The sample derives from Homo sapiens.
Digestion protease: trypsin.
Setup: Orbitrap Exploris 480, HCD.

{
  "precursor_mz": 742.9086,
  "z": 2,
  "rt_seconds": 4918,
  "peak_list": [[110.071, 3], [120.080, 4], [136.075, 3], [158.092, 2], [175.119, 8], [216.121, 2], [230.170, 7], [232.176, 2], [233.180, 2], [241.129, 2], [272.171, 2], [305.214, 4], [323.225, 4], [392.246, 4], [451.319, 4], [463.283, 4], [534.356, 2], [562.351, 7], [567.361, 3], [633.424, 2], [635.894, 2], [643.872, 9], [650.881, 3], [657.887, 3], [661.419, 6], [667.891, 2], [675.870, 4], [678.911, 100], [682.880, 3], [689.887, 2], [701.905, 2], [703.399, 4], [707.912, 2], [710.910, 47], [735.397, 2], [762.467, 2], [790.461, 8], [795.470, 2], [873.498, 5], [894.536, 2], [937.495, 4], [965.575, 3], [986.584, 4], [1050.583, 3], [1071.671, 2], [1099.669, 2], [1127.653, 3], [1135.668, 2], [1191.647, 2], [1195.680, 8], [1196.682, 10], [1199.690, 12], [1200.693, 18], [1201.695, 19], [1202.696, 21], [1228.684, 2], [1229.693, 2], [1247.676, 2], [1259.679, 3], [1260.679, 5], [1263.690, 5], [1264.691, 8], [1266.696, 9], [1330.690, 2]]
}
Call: (tmtpro)-SAVVEM(ox)LIM(ox)R
Chance of being right: 0.90
Not ruled out: -
Modifications: a TMTpro tag on the N-terminus, oxidation on M6 and oxidation on M9; Molecular formula: C57[13C]7H114N14[15N]2O19S2; Calculated monoisotopic mass: 1483.8063 Da; Explained intensity: 26%; Bonds covered: 8 of 9; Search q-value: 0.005; Protein match: Scaffold protein ILK (ILK, Q13418); Protein positions: 47-56; Organism: Homo sapiens; Neutral mass: 1483.803 Da
Interpreted peaks:
  710.910 precursor-CH4SO++
  790.461 b5
  175.119 y1
  562.351 b3
  661.419 b4
  873.498 b6-CH4SO
  305.214 tag ion
  392.246 b1
  463.283 b2
  986.584 b7-CH4SO
  937.495 b6
  1050.583 b7
  762.467 a5
  534.356 a3
  1099.669 b8-CH4SO
  633.424 a4
  158.092 y1-NH3